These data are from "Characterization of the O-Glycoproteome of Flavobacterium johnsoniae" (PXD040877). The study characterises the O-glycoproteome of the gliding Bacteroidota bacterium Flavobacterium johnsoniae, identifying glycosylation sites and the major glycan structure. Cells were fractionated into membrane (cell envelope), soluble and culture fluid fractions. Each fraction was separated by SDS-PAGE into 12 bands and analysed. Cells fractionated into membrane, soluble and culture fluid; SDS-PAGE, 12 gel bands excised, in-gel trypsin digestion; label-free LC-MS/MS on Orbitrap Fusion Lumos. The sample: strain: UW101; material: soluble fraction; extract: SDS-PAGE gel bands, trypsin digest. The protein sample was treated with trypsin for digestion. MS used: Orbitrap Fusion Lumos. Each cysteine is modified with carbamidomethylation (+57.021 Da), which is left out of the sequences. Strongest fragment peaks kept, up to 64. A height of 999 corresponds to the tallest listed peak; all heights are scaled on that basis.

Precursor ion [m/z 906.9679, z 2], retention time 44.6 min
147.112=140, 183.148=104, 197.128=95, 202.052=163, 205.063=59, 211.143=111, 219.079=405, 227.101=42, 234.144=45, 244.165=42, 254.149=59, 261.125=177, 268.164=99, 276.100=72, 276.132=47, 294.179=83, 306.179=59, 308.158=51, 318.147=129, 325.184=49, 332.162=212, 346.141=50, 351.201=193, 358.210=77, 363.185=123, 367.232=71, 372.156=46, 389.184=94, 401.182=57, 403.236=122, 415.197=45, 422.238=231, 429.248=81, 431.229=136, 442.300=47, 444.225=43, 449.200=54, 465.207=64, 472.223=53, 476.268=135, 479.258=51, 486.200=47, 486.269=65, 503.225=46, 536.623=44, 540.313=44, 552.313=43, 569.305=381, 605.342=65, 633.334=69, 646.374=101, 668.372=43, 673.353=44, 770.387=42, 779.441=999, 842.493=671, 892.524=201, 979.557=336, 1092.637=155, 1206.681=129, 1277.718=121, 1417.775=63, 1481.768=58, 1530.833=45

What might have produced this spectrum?
AM(+15.99)LGM(+15.99)ANLSLPIFAGFK [0.99]

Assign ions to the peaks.
779.441 y7
219.079 b2
569.305 y5
979.557 y9
422.238 y4
332.162 b3
892.524 y8
351.201 y3
261.125 internal M(+15.99)L
1092.637 y10
147.112 y1
318.147 internal M(+15.99)LG
1206.681 y11
1277.718 y12
211.143 internal LP
183.148 internal LP-CO
268.164 b3-CH4SO
389.184 b4
294.179 y2
429.248 internal PIFA
358.210 internal PIF
276.100 internal GM(+15.99)A
633.334 internal PIFAGF
486.269 internal PIFAG
1417.775 y14-CH4SO
205.063 internal GM(+15.99)
1481.768 y14
472.223 b5-CH4SO
325.184 b4-CH4SO
276.132 internal FAG
770.387 b8-CH4SO

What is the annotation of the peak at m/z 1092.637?
The signal at m/z 1092.637 is annotated y10: the last 10 residues (LSLPIFAGFK), charge 1+.

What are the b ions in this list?
b2, b3 and b4.

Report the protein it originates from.
Outer membrane efflux protein (Fjoh_4902, A5FA64), residues 99 to 115.